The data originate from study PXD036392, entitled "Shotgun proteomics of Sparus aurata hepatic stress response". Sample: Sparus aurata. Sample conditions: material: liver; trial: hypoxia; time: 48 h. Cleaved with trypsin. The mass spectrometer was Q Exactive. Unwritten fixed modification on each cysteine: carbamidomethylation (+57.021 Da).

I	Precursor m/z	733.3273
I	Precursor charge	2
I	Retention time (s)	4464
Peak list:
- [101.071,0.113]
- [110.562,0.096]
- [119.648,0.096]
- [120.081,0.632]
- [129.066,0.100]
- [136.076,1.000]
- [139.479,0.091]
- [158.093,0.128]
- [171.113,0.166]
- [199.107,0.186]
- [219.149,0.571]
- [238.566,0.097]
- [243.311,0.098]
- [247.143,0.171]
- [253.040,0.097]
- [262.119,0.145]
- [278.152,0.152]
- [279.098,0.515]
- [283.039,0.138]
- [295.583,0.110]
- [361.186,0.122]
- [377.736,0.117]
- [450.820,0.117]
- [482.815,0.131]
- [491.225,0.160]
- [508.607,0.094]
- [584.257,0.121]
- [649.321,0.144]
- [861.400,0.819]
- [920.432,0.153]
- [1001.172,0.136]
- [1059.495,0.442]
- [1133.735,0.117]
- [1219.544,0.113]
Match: GAYDPTPDLEEMK
Confidence: 90%
Calculated mass: 1464.6443 Da
Error: -2.9 ppm
Share of listed intensity explained: 39%
Cleavages seen: 5 of 12
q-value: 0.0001
Protein's organism: Sparus aurata
Order not shown by the fragments: G1-A2, Y3-D4, P5-T6, P7-D8, L9-E11, M12-K13
Ions assigned: 101.071 a2, 129.066 b2, 136.076 Imm-Y, 278.152 y2, 584.257 int. PDLEE, 649.321 y5, 861.400 y7, 1059.495 y9